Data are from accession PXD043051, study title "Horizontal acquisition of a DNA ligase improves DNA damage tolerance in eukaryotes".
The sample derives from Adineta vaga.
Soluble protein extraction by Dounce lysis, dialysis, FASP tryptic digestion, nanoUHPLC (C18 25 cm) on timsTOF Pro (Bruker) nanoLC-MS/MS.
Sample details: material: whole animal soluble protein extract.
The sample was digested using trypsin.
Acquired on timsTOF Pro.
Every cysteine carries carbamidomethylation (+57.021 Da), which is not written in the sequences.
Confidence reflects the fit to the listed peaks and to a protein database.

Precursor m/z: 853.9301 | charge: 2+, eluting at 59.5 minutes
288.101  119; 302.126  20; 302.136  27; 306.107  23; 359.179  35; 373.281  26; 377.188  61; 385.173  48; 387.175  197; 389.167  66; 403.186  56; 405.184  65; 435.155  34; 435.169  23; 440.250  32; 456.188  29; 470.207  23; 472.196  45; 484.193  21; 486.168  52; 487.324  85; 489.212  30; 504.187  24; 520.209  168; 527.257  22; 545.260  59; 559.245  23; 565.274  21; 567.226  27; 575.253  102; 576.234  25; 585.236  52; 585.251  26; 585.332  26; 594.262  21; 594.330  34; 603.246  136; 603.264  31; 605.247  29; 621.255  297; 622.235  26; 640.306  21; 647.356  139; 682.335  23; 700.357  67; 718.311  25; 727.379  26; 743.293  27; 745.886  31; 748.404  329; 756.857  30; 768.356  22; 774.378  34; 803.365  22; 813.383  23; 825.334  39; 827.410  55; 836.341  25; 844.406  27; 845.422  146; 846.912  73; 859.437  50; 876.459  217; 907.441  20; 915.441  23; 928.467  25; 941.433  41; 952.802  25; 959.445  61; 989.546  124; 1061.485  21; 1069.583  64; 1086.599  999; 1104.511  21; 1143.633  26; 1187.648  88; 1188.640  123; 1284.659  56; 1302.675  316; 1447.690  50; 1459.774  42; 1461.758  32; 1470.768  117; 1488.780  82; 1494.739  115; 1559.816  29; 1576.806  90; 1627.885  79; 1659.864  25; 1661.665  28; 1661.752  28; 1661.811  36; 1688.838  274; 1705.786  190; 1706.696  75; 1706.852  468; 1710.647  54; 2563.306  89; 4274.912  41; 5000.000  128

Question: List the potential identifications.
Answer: MSSVDTPLQTCNLLK
Est. probability: 0.99

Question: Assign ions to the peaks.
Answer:
288.101: b3-H2O
302.136: SVD internal
373.281: y3
377.188: a4
387.175: b4-H2O
389.167: SSVD internal
403.186: SVDT internal
405.184: b4
440.250: TPLQ internal
487.324: y4
489.212: TCNL internal
504.187: QTCN internal
520.209: b5
594.330: y10²⁺
603.246: b6-H2O
621.255: b6
647.356: y5
718.311: b7
748.404: y6
813.383: b8-H2O
845.422: prec-NH3²⁺
859.437: y7-NH3
876.459: y7
941.433: b9-H2O
959.445: b9
989.546: y8
1069.583: y9-NH3
1086.599: y9
1187.648: y10
1284.659: y11-H2O
1302.675: y11
1470.768: y13-H2O
1488.780: y13
1706.852: prec

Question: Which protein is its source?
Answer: U4/U6.U5 tri-snRNP-associated protein 1 (XAT740_LOCUS982, A0A813Q4M3, Adineta ricciae), residues 748 to 762 (other genes whose proteins hold it: 2).

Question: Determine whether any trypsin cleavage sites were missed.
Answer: Missed cleavages: none.